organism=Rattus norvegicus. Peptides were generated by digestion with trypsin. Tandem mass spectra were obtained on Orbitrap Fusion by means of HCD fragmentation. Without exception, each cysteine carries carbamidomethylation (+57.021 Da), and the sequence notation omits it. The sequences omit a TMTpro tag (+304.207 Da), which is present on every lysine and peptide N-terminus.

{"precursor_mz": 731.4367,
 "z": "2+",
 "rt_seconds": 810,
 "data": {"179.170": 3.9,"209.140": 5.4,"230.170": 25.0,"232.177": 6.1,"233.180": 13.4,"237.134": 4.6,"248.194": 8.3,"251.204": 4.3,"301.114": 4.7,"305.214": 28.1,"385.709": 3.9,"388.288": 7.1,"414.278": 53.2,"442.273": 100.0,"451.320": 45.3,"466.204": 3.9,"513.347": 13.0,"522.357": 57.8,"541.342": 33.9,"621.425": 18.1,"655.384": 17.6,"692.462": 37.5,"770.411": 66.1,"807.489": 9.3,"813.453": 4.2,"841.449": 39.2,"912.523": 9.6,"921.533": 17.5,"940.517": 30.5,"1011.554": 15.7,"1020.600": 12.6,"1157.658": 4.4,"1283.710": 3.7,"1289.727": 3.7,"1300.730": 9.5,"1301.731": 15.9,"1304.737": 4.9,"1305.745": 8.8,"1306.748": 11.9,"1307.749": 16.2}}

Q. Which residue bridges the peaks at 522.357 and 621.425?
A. For a gap of 99.068, the match is valine (V), with residue mass 99.068.

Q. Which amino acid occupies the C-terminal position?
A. Lysine [K].

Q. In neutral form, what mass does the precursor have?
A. A neutral mass of 1460.859 Da follows from (m/z − 1.00728) × 2.

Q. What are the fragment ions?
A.
int. NDA	301.114
intact tag	305.214
b4²⁺	385.709
a1	414.278
b1	442.273
y1	451.320
a2	513.347
y2	522.357
b2	541.342
y3	621.425
b3	655.384
y4	692.462
b4	770.411
y5	807.489
a5	813.453
b5	841.449
a6	912.523
y6	921.533
b6	940.517
b7	1011.554
y7	1020.600

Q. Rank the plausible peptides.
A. HVNDAVAK
Reliability: 0.99

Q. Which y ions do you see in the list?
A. y1, y2, y3, y4, y5, y6 and y7.

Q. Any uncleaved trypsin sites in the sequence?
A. Missed cleavages: none.